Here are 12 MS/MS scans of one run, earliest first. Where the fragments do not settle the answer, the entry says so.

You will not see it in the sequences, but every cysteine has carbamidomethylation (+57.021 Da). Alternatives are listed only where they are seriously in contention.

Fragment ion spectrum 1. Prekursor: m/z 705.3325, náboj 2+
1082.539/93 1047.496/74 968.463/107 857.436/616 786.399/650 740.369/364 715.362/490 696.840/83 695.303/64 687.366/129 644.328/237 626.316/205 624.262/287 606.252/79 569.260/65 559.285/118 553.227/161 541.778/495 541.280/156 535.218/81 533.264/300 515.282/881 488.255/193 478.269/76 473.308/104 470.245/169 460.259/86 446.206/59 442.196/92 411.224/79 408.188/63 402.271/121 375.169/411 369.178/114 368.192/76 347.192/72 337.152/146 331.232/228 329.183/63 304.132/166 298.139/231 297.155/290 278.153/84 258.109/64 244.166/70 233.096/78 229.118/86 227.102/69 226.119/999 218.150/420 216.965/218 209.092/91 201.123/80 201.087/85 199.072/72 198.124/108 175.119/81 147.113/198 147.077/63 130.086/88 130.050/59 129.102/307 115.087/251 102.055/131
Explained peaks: 226.119 [int. PQ] | 515.282 [y5] | 786.399 [y8] | 857.436 [y9] | 541.778 [y11 2+] | 715.362 [y7] | 218.150 [y2] | 129.102 [y1-H2O] | 533.264 [y11-NH3 2+] | 297.155 [int. PQA] | 624.262 [b6] | 644.328 [y6] | 298.139 [int. AEP] | 626.316 [y6-H2O] | 147.113 [y1] | 553.227 [b5] | 337.152 [int. E[Dehydrated]PQ] | 102.055 [a1] | 369.178 [int. AAEP] | 198.124 [int. PQ-CO] | 968.463 [y10-NH3] | 1082.539 [y11] | 209.092 [int. E[Dehydrated]P] | 130.086 [y1-NH3] | 201.087 [int. AE] | 535.218 [b5-H2O] | 201.123 [y2-NH3] | 606.252 [b6-H2O] | 368.192 [int. PQAA] | 347.192 [y3] | 199.072 [b2-H2O] | 227.102 [int. EP] | 695.303 [b7] | 329.183 [y3-H2O] | 408.188 [int. E[Dehydrated]PQA]
Peptide: ESE[Dehydrated]PQAAAEPAEAK
Confidence: possible
Close rivals: E[Dehydrated]SEPQAAAEPAEAK, unlikely; ES[Dehydrated]EPQAAAEPAEAK, unlikely
Too few site-determining ions to place the modification firmly.
Taxon: Homo sapiens

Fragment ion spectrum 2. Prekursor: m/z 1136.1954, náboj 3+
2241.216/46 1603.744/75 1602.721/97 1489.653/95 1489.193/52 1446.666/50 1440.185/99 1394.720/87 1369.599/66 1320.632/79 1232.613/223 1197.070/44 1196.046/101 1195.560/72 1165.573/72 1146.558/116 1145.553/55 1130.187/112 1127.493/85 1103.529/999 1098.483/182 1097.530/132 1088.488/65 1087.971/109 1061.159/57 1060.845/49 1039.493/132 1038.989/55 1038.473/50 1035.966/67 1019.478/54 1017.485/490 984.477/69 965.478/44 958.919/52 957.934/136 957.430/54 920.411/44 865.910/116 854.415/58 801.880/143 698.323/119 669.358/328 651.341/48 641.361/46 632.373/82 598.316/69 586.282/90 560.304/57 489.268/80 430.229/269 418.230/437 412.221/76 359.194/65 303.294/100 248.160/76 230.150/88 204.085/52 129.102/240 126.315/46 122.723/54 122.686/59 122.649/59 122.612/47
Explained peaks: 1103.529 [p-H3PO4 3+] | 1017.485 [y11] | 418.230 [y4] | 669.358 [b7] | 430.229 [b4] | 129.102 [y1-H2O] | 1232.613 [y13] | 801.880 [y17 2+] | 957.934 [y21-H3PO4 2+] | 1039.493 [b22-H3PO4 2+ isotope] | 865.910 [y19 2+] | 1146.558 [b24-H3PO4 2+] | 1130.187 [p-H2O 3+] | 1087.971 [b22 2+] | 1440.185 [y31-H3PO4 2+] | 586.282 [int. PASDSK] | 230.150 [b2] | 1394.720 [b14] | 489.268 [y5] | 1320.632 [y28-H3PO4 2+] | 412.221 [b4-H2O] | 1165.573 [b12] | 1195.560 [b24 2+] | 598.316 [b6] | 1369.599 [y28 2+] | 359.194 [b3] | 560.304 [y6] | 1038.989 [b22-H3PO4 2+] | 1489.193 [y31 2+] | 651.341 [b7-H2O] | 641.361 [a7]
Peptide: KTEAPAAPAAQETKS[Phospho]DGAPASDSKPGSSEAAPSSK
Confidence: probable
Elemental formula: C137H225N40O59P; Taxon: Homo sapiens; Residues the ladder does not order: K1-T2, P5-A6, P8-E12, T13-K14, S15-D16, G17-A18, P19-D22, S23-K24, P25-E29, P32-K35

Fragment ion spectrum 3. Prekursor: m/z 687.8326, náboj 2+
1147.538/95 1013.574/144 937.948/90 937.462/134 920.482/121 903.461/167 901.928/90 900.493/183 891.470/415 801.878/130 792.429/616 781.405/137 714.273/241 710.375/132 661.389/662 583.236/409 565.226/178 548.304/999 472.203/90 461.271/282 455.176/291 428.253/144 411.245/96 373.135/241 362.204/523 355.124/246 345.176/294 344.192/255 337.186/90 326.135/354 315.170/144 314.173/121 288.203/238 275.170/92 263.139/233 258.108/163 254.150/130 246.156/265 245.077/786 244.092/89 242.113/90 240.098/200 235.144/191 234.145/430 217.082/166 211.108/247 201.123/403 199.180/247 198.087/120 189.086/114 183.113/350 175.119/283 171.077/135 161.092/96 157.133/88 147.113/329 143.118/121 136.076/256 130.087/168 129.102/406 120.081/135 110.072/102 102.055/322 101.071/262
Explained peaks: 548.304 [y5] | 245.077 [int. DE] | 661.389 [y6] | 792.429 [y7] | 362.204 [y3] | 234.145 [y2] | 583.236 [b5] | 129.102 [y1-H2O] | 201.123 [int. LS] | 326.135 [b3] | 183.113 [a2] | 147.113 [y1] | 102.055 [imm E] | 345.176 [y3-NH3] | 455.176 [b4] | 461.271 [y4] | 101.071 [imm Q] | 344.192 [y3-H2O] | 211.108 [b2] | 355.124 [int. DEQ-H2O] | 373.135 [int. DEQ] | 714.273 [b6] | 240.098 [int. EQ-H2O] | 565.226 [b5-H2O] | 130.087 [y1-NH3] | 903.461 [y8-NH3] | 217.082 [int. DE-CO] | 258.108 [int. EQ] | 428.253 [int. LSVQ] | 920.482 [y8] | 1147.538 [y10-NH3] | 472.203 [int. VDEQ]
Peptide: E[Dehydrated]VDEQMLSVQSK
Confidence: unlikely
Close rivals: EVD[Dehydrated]EQMLSVQSK, unlikely; EVDE[Dehydrated]QMLSVQSK, unlikely
Too few site-determining ions to place the modification firmly.
Taxon: Homo sapiens

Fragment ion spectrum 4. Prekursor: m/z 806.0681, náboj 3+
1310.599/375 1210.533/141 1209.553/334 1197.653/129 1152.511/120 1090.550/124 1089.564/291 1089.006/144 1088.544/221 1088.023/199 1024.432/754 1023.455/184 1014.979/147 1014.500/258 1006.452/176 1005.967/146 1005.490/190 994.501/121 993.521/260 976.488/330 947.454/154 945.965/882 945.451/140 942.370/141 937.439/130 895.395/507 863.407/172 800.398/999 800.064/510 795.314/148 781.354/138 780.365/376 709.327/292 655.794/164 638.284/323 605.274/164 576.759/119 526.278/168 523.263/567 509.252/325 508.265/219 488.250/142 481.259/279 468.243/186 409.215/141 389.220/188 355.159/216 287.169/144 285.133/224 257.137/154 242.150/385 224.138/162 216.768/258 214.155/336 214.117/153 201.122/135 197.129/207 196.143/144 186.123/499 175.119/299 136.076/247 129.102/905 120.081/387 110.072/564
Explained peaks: 800.398 [p-NH3 3+] | 945.965 [y17 2+] | 1024.432 [y9] | 523.263 [y4] | 110.072 [imm H] | 800.064 [p-H2O 3+] | 895.395 [y8] | 186.123 [int. GK] | 120.081 [imm F] | 242.150 [b2] | 780.365 [y7] | 1310.599 [y12] | 214.155 [a2] | 1209.553 [y11] | 976.488 [b8-NH3] | 509.252 [b4-NH3] | 638.284 [y5] | 175.119 [y1] | 709.327 [y6] | 1089.564 [b9-NH3] | 993.521 [b8] | 1014.500 [y18 2+] | 136.076 [imm Y] | 285.133 [int. FH] | 508.265 [b4-H2O] | 355.159 [int. PEQ] | 1088.023 [y19 2+] | 1005.490 [y18-H2O 2+] | 389.220 [b3] | 468.243 [int. PEQL] | 863.407 [b7-NH3] | 526.278 [b4] | 605.274 [y11 2+] | 655.794 [y12 2+] | 224.138 [b2-H2O] | 947.454 [b17 2+] | 1005.967 [y18-NH3 2+] | 287.169 [int. TGK] | 488.250 [b8-H2O 2+] | 409.215 [y3] | 937.439 [y17-NH3 2+] | 1152.511 [y10] | 576.759 [y10 2+]
Peptide: QLFHPEQLITGKEDAAN[Deamidated]NYAR
Confidence: probable
Elemental formula: C106H162N30O35; Residues the ladder does not order: Q1-L2, P5-L8, Y19-A20

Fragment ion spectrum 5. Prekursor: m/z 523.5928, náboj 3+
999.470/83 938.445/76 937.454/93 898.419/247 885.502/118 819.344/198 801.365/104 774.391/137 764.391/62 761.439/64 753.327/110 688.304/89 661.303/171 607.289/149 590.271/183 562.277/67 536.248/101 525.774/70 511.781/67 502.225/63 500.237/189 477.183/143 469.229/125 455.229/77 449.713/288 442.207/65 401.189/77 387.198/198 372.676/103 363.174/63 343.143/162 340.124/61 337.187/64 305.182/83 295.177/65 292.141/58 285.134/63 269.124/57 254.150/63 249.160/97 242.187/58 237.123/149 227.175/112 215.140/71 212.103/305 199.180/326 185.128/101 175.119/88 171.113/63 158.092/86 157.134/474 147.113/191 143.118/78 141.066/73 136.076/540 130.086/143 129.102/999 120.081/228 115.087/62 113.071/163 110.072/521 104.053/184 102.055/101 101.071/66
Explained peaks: 129.102 [y1-H2O] | 110.072 [imm H] | 449.713 [y8 2+] | 898.419 [y8] | 147.113 [y1] | 500.237 [y9 2+] | 104.053 [imm M] | 343.143 [int. PNM] | 607.289 [y5] | 130.086 [y1-NH3] | 801.365 [y7] | 372.676 [y6 2+] | 536.248 [y4] | 999.470 [y9] | 401.189 [y7 2+] | 101.071 [imm Q] | 292.141 [int. PGH]
Peptide: KPNMVTPGHACTQK
Confidence: confident
Elemental formula: C65H109N21O20S2; Taxon: Homo sapiens; Residues the ladder does not order: K1-V5, C11-Q13

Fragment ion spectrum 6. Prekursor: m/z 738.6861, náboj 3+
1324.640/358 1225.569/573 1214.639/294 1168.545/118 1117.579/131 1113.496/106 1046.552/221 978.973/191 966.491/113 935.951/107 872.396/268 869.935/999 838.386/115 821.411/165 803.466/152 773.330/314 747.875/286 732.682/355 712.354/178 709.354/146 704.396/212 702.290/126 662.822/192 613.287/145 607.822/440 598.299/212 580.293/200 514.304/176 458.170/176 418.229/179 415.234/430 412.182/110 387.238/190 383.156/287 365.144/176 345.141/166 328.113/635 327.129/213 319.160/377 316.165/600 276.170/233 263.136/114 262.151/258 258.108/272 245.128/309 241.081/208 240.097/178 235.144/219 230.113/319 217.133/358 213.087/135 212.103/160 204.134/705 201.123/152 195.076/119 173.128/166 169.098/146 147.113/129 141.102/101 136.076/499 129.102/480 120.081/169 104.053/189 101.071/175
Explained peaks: 869.935 [y16 2+] | 204.134 [y2] | 328.113 [b3-NH3] | 316.165 [int. PFA] | 1225.569 [y11] | 136.076 [imm Y] | 129.102 [y1-H2O] | 415.234 [int. PFAV] | 319.160 [y3] | 1324.640 [y12] | 217.133 [int. PF-CO] | 732.682 [p-H2O 3+] | 230.113 [a2] | 773.330 [b7-H2O] | 245.128 [int. PF] | 747.875 [y14 2+] | 258.108 [b2] | 872.396 [b8-H2O] | 327.129 [b3-H2O] | 241.081 [b2-NH3] | 662.822 [y12 2+] | 978.973 [y18 2+] | 104.053 [imm M] | 418.229 [y4] | 712.354 [y13 2+] | 240.097 [b2-H2O] | 458.170 [b4-H2O] | 514.304 [int. PFAVV] | 101.071 [a1] | 120.081 [imm F] | 345.141 [b3] | 821.411 [y15 2+] | 709.354 [y6] | 613.287 [y11 2+] | 147.113 [y1] | 702.290 [b6-H2O] | 1168.545 [y10] | 838.386 [y7] | 966.491 [y8]
Peptide: QESMPFAVVGSDKEYQVN[Deamidated]GK
Confidence: confident
Elemental formula: C96H148N24O34S; Taxon: Homo sapiens; Residues the ladder does not order: Q1-E2, S11-D12, Y15-Q16

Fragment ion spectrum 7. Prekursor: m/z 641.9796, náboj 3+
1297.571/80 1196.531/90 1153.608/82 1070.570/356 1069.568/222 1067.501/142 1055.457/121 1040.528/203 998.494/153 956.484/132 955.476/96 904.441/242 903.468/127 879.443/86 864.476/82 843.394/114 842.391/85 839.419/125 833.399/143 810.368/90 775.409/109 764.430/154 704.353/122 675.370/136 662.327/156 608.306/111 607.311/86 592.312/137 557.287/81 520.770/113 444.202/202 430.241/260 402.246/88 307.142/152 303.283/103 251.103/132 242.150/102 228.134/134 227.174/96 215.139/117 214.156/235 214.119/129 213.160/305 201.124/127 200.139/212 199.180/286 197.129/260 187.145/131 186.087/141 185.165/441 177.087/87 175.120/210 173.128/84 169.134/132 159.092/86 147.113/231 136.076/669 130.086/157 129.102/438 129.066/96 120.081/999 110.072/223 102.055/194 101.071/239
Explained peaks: 120.081 [imm F] | 136.076 [imm Y] | 129.102 [y1-H2O] | 904.441 [y7] | 101.071 [a1] | 214.156 [a2] | 147.113 [y1] | 110.072 [imm H] | 444.202 [y3] | 102.055 [imm E] | 130.086 [y1-NH3] | 307.142 [y2] | 833.399 [y6] | 1067.501 [y8] | 839.419 [b8-H2O] | 704.353 [y5] | 242.150 [b2] | 1196.531 [y9] | 557.287 [y4] | 1297.571 [y10]
Peptide: QLVNATTEYAEFLHCK
Confidence: confident
Elemental formula: C85H130N22O27S; Taxon: Homo sapiens; Residues the ladder does not order: Q1-L2, V3-T6

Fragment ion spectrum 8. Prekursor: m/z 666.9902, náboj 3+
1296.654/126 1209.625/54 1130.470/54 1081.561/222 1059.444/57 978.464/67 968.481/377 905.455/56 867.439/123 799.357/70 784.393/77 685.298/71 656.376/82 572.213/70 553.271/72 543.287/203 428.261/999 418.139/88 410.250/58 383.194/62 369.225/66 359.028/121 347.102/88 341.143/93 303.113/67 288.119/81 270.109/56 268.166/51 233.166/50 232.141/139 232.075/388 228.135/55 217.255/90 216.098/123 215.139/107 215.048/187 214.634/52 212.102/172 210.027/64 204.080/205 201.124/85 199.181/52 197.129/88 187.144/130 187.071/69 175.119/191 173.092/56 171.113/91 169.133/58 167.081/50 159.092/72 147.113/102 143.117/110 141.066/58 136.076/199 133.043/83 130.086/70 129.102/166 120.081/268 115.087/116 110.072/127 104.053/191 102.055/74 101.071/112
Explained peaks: 428.261 [y4] | 232.075 [b2] | 968.481 [y9] | 1081.561 [y10] | 204.080 [a2] | 543.287 [y5] | 175.119 [y1] | 232.141 [y2] | 187.144 [int. TL-CO] | 1296.654 [y12] | 867.439 [y8] | 216.098 [int. SQ] | 101.071 [imm Q] | 215.139 [int. TL] | 418.139 [b4] | 197.129 [int. PV] | 347.102 [int. CAD] | 201.124 [int. LS] | 133.043 [imm C(cam)] | 656.376 [y6] | 288.119 [int. DAT] | 685.298 [b7-H2O] | 572.213 [b6-H2O] | 187.071 [int. AD] | 303.113 [b3] | 169.133 [int. PV-CO] | 410.250 [y4-H2O] | 173.092 [int. AT] | 270.109 [int. DAT-H2O] | 228.135 [int. NI] | 1209.625 [y11] | 214.634 [y4 2+]
Peptide: ACADATLSQITN[Ammonia-loss]NIDPVGR
Confidence: possible
Close rivals: ACADATLSQITNN[Ammonia-loss]IDPVGR, unlikely
Too few site-determining ions to place the modification firmly.

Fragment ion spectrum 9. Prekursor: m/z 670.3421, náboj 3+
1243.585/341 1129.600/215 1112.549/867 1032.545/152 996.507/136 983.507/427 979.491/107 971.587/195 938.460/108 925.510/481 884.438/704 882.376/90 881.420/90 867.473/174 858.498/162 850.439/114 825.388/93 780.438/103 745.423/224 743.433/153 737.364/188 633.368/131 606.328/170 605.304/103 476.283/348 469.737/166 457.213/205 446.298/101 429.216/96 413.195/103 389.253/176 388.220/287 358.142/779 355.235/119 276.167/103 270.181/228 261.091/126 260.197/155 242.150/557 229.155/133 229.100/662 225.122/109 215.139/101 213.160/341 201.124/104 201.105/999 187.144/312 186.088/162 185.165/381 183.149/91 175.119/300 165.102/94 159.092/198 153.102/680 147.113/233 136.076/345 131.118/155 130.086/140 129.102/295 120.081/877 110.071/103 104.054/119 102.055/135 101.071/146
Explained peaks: 120.081 [imm F] | 884.438 [y15 2+] | 242.150 [b2] | 476.283 [y4] | 175.119 [y1] | 159.092 [imm W] | 389.253 [y3] | 867.473 [y7] | 101.071 [imm Q] | 996.507 [y8] | 102.055 [imm E] | 633.368 [y5] | 355.235 [b3] | 850.439 [y7-NH3] | 225.122 [b2-NH3] | 979.491 [y8-NH3] | 276.167 [y2] | 780.438 [y6]
Peptide: LQIWDTAGQESFR[Deamidated]SITR
Confidence: probable
Elemental formula: C88H137N25O29; Residues the ladder does not order: L1-Q2, W4-Q9

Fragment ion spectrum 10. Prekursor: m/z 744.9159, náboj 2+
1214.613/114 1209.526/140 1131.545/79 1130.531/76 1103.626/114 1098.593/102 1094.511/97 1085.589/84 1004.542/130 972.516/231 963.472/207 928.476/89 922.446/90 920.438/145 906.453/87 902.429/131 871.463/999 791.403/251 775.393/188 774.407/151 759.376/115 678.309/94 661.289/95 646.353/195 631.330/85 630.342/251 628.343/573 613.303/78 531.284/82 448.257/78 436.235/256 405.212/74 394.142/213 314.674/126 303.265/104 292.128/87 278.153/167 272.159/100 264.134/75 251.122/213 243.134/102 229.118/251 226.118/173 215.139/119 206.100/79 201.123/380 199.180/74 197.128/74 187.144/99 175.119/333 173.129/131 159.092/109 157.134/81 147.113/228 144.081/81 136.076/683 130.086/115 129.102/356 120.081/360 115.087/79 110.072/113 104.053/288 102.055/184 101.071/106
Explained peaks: 129.102 [y1-H2O] | 104.053 [imm M] | 147.113 [y1] | 278.153 [y2] | 1004.542 [y9] | 130.086 [y1-NH3] | 159.092 [imm W] | 1098.593 [b10] | 448.257 [y4]
Peptide: KGWLTINN[Deamidated]IGIMK
Confidence: possible
Close rivals: KGWLTIN[Deamidated]NIGIMK, possible
Too few site-determining ions to place the modification firmly.
Taxon: Homo sapiens

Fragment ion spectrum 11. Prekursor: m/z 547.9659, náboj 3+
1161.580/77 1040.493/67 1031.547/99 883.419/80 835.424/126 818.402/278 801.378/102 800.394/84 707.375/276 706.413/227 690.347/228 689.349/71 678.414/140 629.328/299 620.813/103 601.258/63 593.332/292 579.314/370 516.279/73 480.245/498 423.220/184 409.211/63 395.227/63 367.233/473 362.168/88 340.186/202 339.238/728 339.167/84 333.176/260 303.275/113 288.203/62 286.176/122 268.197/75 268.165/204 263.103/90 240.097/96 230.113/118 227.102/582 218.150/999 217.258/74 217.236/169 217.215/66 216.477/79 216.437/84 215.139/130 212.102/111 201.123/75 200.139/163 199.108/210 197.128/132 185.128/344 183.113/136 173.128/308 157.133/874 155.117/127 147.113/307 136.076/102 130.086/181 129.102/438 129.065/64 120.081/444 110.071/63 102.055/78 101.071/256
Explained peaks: 218.150 [y2] | 157.133 [a2] | 227.102 [int. PE] | 480.245 [y4] | 367.233 [b4-H2O] | 120.081 [imm F] | 129.102 [y1-H2O] | 579.314 [y5] | 185.128 [b2] | 147.113 [y1] | 629.328 [y11 2+] | 593.332 [b6-H2O] | 818.402 [y7-NH3] | 707.375 [y6] | 333.176 [y3] | 101.071 [imm Q] | 690.347 [y6-NH3] | 706.413 [b7-H2O] | 199.108 [int. PE-CO] | 268.165 [b3-H2O] | 340.186 [int. PEL] | 423.220 [int. PELT[Dehydrated]] | 130.086 [y1-NH3] | 200.139 [y2-H2O] | 197.128 [int. VP] | 215.139 [int. LT] | 835.424 [y7] | 286.176 [b3] | 212.102 [int. T[Dehydrated]Q] | 620.813 [y11-NH3 2+] | 1031.547 [y9] | 263.103 [int. FD] | 362.168 [int. VFD] | 102.055 [imm E] | 201.123 [y2-NH3] | 516.279 [y9 2+] | 409.211 [y7-H2O 2+]
Peptide: ALTVPELT[Dehydrated]QQVFDAK
Confidence: possible
Close rivals: ALTVPE[Dehydrated]LTQQVFDAK, possible
Too few site-determining ions to place the modification firmly.
Taxon: Homo sapiens

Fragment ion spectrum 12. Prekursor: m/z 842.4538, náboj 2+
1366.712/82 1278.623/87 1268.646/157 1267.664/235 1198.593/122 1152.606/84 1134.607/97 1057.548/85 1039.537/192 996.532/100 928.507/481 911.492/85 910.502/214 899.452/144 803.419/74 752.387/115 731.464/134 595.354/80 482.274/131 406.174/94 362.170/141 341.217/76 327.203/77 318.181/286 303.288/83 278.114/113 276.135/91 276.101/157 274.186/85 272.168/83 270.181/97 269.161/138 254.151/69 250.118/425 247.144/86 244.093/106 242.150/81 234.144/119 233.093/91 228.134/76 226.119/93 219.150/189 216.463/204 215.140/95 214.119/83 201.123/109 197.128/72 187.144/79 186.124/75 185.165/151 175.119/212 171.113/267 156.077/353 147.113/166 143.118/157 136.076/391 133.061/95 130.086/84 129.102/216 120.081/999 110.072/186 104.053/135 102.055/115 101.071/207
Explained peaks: 120.081 [imm F] | 928.507 [y8] | 318.181 [b3] | 171.113 [b2] | 1267.664 [y11] | 910.502 [y8-H2O] | 175.119 [y1] | 1039.537 [y9] | 143.118 [a2] | 362.170 [int. FVD] | 102.055 [imm E] | 1134.607 [y10-H2O] | 274.186 [y2] | 911.492 [y8-NH3] | 1152.606 [y10] | 1366.712 [y12]
Peptide: AVFVDLE[Dehydrated]PTVIDEVR
Confidence: possible
Close rivals: AVFVD[Dehydrated]LEPTVIDEVR, unlikely
Too few site-determining ions to place the modification firmly.

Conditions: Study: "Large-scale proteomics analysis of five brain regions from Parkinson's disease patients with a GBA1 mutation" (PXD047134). The sample was prepared from Homo sapiens. Recorded for this sample: material: brain tissue; clinical group: idiopathic Parkinson's disease. Enzymatic digestion was performed using trypsin. Mass spectrometer Q Exactive HF, fragmentation HCD.